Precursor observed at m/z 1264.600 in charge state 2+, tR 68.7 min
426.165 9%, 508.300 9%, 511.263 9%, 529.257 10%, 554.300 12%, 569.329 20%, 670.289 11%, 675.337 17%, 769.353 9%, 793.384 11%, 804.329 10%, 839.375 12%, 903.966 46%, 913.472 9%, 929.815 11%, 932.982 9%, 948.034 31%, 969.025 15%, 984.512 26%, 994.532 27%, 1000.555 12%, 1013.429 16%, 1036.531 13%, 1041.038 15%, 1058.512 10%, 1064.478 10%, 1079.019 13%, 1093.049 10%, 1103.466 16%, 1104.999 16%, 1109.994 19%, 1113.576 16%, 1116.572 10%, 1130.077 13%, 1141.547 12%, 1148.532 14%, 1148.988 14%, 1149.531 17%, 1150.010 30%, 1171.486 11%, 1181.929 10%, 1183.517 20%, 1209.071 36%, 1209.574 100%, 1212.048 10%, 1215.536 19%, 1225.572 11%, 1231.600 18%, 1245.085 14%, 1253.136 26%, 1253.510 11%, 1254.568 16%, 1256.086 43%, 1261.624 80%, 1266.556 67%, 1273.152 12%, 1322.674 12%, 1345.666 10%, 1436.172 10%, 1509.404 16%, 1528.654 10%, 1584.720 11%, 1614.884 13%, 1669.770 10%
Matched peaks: 670.289 y5, 769.353 y6 +V, 1013.429 y8 +DE, 1183.517 y10 +GI, 1528.654 y13 +SEE, 569.329 b5, 1000.555 b9, 1345.666 b12 +SEE, 1256.086 prec-NH3^2
Candidates, best first: {"LLNIN[+0.9840]GNFISEEGIDEVNDM[+15.9949]FK": "low", "LLN[+0.9840]INGNFISEEGIDEVNDM[+15.9949]FK": "very low"}
Neutral mass: 2527.185 Da

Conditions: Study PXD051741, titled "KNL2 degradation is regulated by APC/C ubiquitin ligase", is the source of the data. Organism of origin: Arabidopsis thaliana. Protease: trypsin. Run on maXis.